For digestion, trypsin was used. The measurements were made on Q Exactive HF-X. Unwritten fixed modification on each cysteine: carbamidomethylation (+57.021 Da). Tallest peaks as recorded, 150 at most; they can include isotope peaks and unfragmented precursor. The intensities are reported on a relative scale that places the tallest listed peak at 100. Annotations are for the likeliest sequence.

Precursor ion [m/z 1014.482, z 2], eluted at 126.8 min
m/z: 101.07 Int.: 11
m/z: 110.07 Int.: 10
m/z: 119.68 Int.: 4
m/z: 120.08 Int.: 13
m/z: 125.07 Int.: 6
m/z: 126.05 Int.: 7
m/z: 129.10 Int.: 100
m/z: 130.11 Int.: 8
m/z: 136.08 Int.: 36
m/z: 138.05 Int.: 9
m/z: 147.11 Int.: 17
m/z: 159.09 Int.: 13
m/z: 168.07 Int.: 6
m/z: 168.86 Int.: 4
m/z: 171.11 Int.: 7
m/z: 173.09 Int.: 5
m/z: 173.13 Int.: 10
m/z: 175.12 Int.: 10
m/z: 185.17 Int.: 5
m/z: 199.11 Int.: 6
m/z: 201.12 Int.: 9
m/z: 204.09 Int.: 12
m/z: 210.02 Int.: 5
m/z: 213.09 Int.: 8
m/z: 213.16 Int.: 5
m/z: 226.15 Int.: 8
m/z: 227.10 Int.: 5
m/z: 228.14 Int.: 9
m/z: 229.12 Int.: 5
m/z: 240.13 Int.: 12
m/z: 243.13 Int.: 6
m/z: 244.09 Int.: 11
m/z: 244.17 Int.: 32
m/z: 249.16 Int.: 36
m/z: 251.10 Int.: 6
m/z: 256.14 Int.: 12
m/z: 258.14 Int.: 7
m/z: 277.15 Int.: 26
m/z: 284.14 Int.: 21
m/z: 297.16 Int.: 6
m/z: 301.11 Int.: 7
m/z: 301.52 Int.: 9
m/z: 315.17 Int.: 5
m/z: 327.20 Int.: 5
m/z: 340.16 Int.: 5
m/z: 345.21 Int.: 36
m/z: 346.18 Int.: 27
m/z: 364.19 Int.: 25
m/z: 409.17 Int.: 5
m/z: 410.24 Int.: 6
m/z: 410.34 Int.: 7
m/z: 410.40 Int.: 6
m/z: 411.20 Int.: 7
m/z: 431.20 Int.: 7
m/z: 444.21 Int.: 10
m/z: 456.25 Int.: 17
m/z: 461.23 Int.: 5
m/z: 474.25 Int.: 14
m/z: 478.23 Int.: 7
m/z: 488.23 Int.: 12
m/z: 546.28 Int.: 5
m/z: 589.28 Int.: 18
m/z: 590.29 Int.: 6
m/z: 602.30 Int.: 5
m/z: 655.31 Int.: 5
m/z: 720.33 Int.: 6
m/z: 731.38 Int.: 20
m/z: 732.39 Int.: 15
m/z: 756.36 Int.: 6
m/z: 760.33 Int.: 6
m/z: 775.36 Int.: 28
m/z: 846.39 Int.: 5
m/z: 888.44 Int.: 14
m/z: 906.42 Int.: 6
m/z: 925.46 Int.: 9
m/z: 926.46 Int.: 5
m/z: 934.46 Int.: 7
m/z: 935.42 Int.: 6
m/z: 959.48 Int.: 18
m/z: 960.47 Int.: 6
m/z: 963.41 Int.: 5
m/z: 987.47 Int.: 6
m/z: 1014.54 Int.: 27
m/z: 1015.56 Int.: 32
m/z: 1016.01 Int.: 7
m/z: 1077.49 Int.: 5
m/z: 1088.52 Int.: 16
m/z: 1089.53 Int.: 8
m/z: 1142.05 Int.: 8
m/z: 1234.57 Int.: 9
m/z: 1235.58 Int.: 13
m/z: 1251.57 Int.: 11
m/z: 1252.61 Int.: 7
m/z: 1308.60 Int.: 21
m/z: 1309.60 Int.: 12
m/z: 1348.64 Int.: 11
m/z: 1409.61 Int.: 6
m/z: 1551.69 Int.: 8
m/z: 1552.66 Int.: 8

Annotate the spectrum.
129.10 -> y1-H2O, 130.11 -> y1-H2O isotope, 136.08 -> imm(Y), 147.11 -> y1, 159.09 -> imm(W), 249.16 -> a2, 277.15 -> b2, 297.16 -> int SLN-H2O, 301.11 -> int NEG, 315.17 -> int SLN, 327.20 -> y3-H2O, 345.21 -> y3, 346.18 -> b3-H2O, 364.19 -> b3, 444.21 -> int SLNE, 456.25 -> y4-H2O, 474.25 -> y4, 478.23 -> int YSLN, 589.28 -> y5, 590.29 -> y5 isotope, 775.36 -> y6, 888.44 -> y7, 959.48 -> y8, 1088.52 -> y9, 1089.53 -> y9 isotope, 1234.57 -> y10-NH3, 1235.58 -> b11-H2O, 1251.57 -> y10, 1308.60 -> y11, 1309.60 -> y11 isotope, 1551.69 -> y13

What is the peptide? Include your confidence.
IYSLNEGYEALWDEPTK 0.99

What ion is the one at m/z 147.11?
What appears at m/z 147.11 is y1, namely the last residue (K), charge 1+.